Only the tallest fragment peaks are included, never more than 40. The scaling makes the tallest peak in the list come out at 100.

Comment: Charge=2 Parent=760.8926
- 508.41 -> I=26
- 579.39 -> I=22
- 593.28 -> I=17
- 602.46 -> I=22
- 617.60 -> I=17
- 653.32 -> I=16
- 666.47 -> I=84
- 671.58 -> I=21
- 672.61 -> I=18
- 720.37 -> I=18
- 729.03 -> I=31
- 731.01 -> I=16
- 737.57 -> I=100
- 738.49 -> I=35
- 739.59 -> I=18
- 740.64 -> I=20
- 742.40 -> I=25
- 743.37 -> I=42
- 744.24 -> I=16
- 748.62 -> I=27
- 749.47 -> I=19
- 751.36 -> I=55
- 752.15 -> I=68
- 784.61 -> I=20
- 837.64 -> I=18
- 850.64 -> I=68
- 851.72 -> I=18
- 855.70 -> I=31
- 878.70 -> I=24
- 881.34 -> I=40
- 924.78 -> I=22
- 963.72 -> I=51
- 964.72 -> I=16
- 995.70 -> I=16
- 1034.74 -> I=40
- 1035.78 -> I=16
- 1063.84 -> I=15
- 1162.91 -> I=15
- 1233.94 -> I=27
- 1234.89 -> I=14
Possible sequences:
  WTAQALLASADVM(ox)K (very high)
PTMs: oxidation on M13
Formula: C67H109N17O21S
Calculated mass: 1519.7705 Da
Mass error: +0.1 ppm
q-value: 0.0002
Peaks accounted for:
- 508.41 -> I=26 "y4+"
- 579.39 -> I=22 "y5+"
- 593.28 -> I=17 "none"
- 602.46 -> I=22 "none"
- 617.60 -> I=17 "y12++"
- 653.32 -> I=16 "none"
- 666.47 -> I=84 "y6+"
- 671.58 -> I=21 "b6+"
- 672.61 -> I=18 "none"
- 720.37 -> I=18 "none"
- 729.03 -> I=31 "none"
- 731.01 -> I=16 "none"
- 737.57 -> I=100 "y7+"
- 738.49 -> I=35 "y7+ 13C"
- 739.59 -> I=18 "none"
- 740.64 -> I=20 "none"
- 742.40 -> I=25 "none"
- 743.37 -> I=42 "none"
- 744.24 -> I=16 "none"
- 748.62 -> I=27 "none"
- 749.47 -> I=19 "none"
- 751.36 -> I=55 "none"
- 752.15 -> I=68 "parent-H2O++"
- 784.61 -> I=20 "b7+"
- 837.64 -> I=18 "b8-H2O+"
- 850.64 -> I=68 "y8+"
- 851.72 -> I=18 "y8+ 13C"
- 855.70 -> I=31 "b8+"
- 878.70 -> I=24 "none"
- 881.34 -> I=40 "none"
- 924.78 -> I=22 "none"
- 963.72 -> I=51 "y9+"
- 964.72 -> I=16 "y9+ 13C"
- 995.70 -> I=16 "b10-H2O+"
- 1034.74 -> I=40 "y10+"
- 1035.78 -> I=16 "y10+ 13C"
- 1063.84 -> I=15 "none"
- 1162.91 -> I=15 "y11+"
- 1233.94 -> I=27 "y12+"
- 1234.89 -> I=14 "y12+ 13C"

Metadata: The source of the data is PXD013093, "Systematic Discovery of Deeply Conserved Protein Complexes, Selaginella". The biological material was derived from Selaginella moellendorffii. Conditions of this sample: run type: fraction series; material: green tissue; extract: native protein extract, size exclusion chromatography; fraction: SEC fraction 04. The protein sample was treated with trypsin for digestion. These spectra were measured on Orbitrap Fusion Lumos. Fragment tolerance: 0.5 m/z.